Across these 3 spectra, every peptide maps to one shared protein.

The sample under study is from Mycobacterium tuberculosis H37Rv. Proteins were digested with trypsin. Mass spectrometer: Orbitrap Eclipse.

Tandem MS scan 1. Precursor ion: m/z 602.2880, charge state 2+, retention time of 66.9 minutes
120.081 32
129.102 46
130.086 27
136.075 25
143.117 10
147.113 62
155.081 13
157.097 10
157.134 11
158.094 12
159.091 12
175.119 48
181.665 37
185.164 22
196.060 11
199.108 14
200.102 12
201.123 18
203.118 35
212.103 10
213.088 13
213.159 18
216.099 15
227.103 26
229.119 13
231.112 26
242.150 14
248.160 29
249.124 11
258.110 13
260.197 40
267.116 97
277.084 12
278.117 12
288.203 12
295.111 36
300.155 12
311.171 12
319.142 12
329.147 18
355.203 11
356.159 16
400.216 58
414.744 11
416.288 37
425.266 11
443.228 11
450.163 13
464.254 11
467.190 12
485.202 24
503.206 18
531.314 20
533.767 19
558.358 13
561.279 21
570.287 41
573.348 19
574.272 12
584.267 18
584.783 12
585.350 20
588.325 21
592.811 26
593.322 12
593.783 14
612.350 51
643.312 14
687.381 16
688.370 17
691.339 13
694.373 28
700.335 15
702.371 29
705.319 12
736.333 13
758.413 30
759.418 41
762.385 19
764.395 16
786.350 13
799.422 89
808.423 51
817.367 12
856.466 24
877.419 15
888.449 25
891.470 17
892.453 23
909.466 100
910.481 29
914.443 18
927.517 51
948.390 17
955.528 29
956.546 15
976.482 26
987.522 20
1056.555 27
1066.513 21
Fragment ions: immonium F at 120.08, y1-H2O at 129.10, y1-NH3 at 130.09, immonium Y at 136.08, y1 at 147.11, b2-CH4SO at 231.11, y2 at 260.20, a2 at 267.12, b2 at 295.11, y4 at 416.29, internal NYDG at 450.16, y5 at 531.31, precursor-CH4SO 2+ at 570.29, precursor-NH3 2+ at 593.78, y6 at 694.37, y7 at 808.42, y8-H2O at 891.47, y8-NH3 at 892.45, y8 at 909.47
Best match: M(ox)FTNYDGVLK (99%)

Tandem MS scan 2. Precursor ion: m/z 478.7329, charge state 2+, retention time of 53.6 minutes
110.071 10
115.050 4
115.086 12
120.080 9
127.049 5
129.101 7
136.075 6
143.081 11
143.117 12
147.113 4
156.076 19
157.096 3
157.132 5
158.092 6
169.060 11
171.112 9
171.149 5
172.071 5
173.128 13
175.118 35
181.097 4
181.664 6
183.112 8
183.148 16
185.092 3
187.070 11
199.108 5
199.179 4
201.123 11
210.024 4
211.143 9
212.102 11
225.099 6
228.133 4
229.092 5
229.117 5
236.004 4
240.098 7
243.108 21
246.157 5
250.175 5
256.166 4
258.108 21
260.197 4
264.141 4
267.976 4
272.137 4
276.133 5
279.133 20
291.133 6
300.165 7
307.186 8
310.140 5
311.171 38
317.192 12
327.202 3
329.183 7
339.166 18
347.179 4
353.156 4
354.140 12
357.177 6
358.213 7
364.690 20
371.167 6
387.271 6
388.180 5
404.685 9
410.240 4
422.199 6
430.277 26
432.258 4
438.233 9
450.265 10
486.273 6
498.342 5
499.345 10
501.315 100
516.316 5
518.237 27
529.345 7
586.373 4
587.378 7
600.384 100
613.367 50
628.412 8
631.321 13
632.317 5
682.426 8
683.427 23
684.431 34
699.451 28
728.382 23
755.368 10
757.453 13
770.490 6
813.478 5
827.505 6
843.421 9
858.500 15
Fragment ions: immonium H at 110.07, b2 at 115.05, immonium F at 120.08, y1 at 156.08, y2-H2O at 225.10, b3 at 229.09, y2 at 243.11, y3-H2O at 353.16, y3-NH3 at 354.14, y6 2+ at 364.69, y3 at 371.17, b5-NH3 at 422.20, y4 at 518.24, y5 at 631.32, y6 at 728.38
Best match: GGNPLFQSH (99%)

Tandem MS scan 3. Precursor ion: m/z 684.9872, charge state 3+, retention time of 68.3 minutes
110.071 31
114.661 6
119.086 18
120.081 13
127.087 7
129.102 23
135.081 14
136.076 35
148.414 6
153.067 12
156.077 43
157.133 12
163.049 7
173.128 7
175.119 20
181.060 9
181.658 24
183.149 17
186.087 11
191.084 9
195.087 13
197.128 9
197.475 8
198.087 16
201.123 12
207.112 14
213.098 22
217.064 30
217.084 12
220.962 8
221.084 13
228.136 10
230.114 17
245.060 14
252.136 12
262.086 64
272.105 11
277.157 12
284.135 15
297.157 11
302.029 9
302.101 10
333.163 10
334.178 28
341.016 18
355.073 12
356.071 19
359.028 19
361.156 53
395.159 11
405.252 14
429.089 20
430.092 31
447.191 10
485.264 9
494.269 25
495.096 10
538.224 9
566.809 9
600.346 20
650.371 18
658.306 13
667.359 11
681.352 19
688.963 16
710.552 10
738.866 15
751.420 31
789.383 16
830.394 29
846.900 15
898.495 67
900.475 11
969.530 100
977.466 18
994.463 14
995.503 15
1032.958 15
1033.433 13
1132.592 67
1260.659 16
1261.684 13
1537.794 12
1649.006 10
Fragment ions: immonium H at 110.07, immonium F at 120.08, immonium Y at 136.08, y1 at 156.08, y2-H2O at 195.09, b2-CH4SO at 198.09, y2 at 213.10, internal DT at 217.08, internal TQ at 230.11, b2-NH3 at 245.06, b2 at 262.09, y3 at 284.14, b3-CH4SO at 297.16, a3 at 333.16, b3 at 361.16, y9 2+ at 485.26, y5 at 494.27, y10 2+ at 566.81, y6 at 650.37, y12 2+ at 681.35, y13 2+ at 738.87, y7 at 751.42, y14 2+ at 789.38, y15 2+ at 846.90, y8 at 898.50, y9 at 969.53, y10 at 1132.59, y11 at 1260.66
Best match: M(ox)NVDTDTQYAFTRPIAGH (99%)

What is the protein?
Fructose-bisphosphate aldolase (fba, P9WQA3).

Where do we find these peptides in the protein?
GGNPLFQSH (120-128), MNVDTDTQYAFTRPIAGH (273-290), MFTNYDGVLK (291-300).

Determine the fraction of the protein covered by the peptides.
That is 37 of 344 residues, so 11%.